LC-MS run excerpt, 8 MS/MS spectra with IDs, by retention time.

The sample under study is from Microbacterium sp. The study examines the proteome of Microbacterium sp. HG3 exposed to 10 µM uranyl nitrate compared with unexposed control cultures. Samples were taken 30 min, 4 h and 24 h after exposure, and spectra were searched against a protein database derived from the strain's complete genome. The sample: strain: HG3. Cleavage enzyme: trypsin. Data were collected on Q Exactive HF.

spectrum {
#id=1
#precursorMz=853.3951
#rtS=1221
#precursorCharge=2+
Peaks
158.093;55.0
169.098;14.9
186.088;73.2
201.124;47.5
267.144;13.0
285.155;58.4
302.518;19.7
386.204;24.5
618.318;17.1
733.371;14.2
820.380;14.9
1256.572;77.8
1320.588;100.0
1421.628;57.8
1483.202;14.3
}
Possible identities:
1. NAVTPANAM(ox)SDVAESGR 90%
Modified residues: oxidation on M9; Elemental formula: C67H112N22O28S; Cleavages seen: 5 of 16; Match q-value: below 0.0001; Neutral mass: 1704.776 Da; Order not shown by the fragments: N1-A2, P5-M9, S10-D11, V12-R17
Fragment matches: 618.318 y_6, 820.380 y_8, 1320.588 y_13, 1421.628 y_14, 186.088 b_2, 285.155 b_3, 386.204 b_4, 267.144 b_3-H2O, 158.093 a_2, 169.098 PA internal, 201.124 VT internal

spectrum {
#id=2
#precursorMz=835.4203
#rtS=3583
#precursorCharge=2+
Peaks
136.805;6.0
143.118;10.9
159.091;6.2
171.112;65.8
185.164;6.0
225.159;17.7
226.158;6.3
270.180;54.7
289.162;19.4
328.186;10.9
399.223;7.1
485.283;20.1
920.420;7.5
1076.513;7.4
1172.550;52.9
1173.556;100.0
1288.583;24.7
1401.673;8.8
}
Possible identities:
1. VAVIDPGVESADLDGGR 90%
Modified residues: none; Elemental formula: C70H116N20O27; Cleavages seen: 4 of 16; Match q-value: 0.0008; Neutral mass: 1668.826 Da; Order not shown by the fragments: V1-A2, I4-D5, P6-D14, G15-R17
Fragment matches: 289.162 y_3, 1172.550 y_12, 171.112 b_2, 270.180 b_3, 143.118 a_2, 328.186 VID internal, 399.223 AVID internal

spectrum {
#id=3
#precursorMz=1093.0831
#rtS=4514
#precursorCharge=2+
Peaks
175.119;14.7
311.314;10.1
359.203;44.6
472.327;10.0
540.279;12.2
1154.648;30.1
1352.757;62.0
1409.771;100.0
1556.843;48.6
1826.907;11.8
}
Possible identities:
1. IAAGSGTAFGPTPQEQTVLALR 90%
Modified residues: none; Elemental formula: C96H157N27O31; Cleavages seen: 7 of 21; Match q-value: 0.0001; Neutral mass: 2184.152 Da; Order not shown by the fragments: I1-A8, P11-T12, P13-V18, A20-L21
Fragment matches: 175.119 y_1, 472.327 y_4, 1154.648 y_10, 1352.757 y_12, 1409.771 y_13, 1556.843 y_14, 1826.907 b_19, 540.279 b_7-H2O

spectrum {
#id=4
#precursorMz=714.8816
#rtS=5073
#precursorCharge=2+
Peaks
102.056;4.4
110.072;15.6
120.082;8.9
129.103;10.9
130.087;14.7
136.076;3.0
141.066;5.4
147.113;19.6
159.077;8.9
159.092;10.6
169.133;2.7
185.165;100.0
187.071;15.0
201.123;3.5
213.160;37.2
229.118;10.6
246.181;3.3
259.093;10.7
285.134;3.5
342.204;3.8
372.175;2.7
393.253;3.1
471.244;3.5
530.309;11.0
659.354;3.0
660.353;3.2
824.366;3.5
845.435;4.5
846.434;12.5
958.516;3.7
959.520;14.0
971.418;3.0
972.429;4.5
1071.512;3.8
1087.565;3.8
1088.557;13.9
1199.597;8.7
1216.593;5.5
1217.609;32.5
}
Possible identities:
1. LVEELWEHFVK 99%
Modified residues: none; Elemental formula: C69H101N15O18; Cleavages seen: 9 of 10; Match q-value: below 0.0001; Neutral mass: 1427.749 Da; Order not shown by the fragments: L1-V2
Fragment matches: 147.113 y_1, 246.181 y_2, 393.253 y_3, 530.309 y_4, 659.354 y_5, 845.435 y_6, 958.516 y_7, 1087.565 y_8, 1216.593 y_9, 213.160 b_2, 342.204 b_3, 471.244 b_4, 129.103 y_1-H2O, 130.087 y_1-NH3, 185.165 a_2, 201.123 VE-CO internal, 229.118 VE internal, 259.093 EE internal, 285.134 HF internal, 372.175 EEL internal, 102.056 immonium E, 110.072 immonium H, 120.082 immonium F, 159.092 immonium W

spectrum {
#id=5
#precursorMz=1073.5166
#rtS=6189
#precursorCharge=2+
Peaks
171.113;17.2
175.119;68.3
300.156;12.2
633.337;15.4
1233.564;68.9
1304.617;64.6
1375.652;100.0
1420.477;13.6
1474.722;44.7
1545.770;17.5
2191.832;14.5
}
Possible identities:
1. LADTAEAVAAGADEIDMVIDR 90%
Modified residues: none; Elemental formula: C89H148N24O35S; Cleavages seen: 7 of 20; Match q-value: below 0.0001; Neutral mass: 2145.019 Da; Order not shown by the fragments: L1-D3, T4-E6, A10-D16, M17-D20
Fragment matches: 175.119 y_1, 633.337 y_5, 1304.617 y_12, 1375.652 y_13, 1474.722 y_14, 1545.770 y_15, 300.156 b_3, 171.113 AV internal

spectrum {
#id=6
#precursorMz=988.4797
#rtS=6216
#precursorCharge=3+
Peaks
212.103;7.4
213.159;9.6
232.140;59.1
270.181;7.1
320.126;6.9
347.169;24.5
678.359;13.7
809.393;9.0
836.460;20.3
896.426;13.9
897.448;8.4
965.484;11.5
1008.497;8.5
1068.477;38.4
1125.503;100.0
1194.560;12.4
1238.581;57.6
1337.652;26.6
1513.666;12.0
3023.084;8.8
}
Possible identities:
1. ASAVAHSLVEDGGFDGLVIGGDSMFALDGR 90%
Modified residues: none; Elemental formula: C128H199N35O44S; Cleavages seen: 12 of 29; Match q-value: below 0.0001; Neutral mass: 2962.417 Da; Order not shown by the fragments: A1-V9, E10-G13, F14-G16, G21-D22, F25-L27, G29-R30
Fragment matches: 232.140 y_2, 347.169 y_3, 678.359 y_6, 809.393 y_7, 896.426 y_8, 1068.477 y_10, 1125.503 y_11, 1238.581 y_12, 1337.652 y_13, 836.460 b_9, 1194.560 b_13, 1513.666 b_16, 212.103 b_3-H2O, 213.159 LV internal, 270.181 GLV internal, 320.126 GFD internal

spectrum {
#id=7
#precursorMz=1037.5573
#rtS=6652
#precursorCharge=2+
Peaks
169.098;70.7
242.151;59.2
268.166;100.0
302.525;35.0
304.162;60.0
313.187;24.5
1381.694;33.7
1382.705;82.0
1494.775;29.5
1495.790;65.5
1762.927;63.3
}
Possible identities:
1. AGLAPAVIGSTITAVSVFDER 90%
Modified residues: none; Elemental formula: C92H152N24O30; Cleavages seen: 5 of 20; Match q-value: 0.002; Neutral mass: 2073.100 Da; Order not shown by the fragments: A1-L3, P5-V7, G9-D19, E20-R21
Fragment matches: 304.162 y_2, 1381.694 y_13, 1494.775 y_14, 242.151 b_3, 313.187 b_4, 268.166 PAV internal

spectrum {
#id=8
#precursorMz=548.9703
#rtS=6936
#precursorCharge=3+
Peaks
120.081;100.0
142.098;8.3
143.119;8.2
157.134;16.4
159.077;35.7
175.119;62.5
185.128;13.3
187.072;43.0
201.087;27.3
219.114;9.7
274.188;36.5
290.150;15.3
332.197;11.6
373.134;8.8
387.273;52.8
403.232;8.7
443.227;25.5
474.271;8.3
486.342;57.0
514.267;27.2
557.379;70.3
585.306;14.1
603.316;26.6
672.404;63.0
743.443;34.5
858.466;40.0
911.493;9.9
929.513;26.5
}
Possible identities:
1. EALFAALADADAVLVR 99%
Modified residues: none; Elemental formula: C74H121N19O23; Cleavages seen: 11 of 15; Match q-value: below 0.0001; Neutral mass: 1643.889 Da; Order not shown by the fragments: E1-A2, L3-A6
Fragment matches: 175.119 y_1, 274.188 y_2, 387.273 y_3, 486.342 y_4, 557.379 y_5, 672.404 y_6, 743.443 y_7, 858.466 y_8, 929.513 y_9, 201.087 b_2, 603.316 b_6, 911.493 y_9-H2O, 443.227 b_4-H2O, 514.267 b_5-H2O, 585.306 b_6-H2O, 157.134 AL-CO internal, 159.077 AD-CO internal, 185.128 AL internal, 187.072 AD internal, 219.114 FA internal, 290.150 FAA internal, 332.197 ALF internal, 373.134 ADAD internal, 403.232 ALFA internal, 120.081 immonium F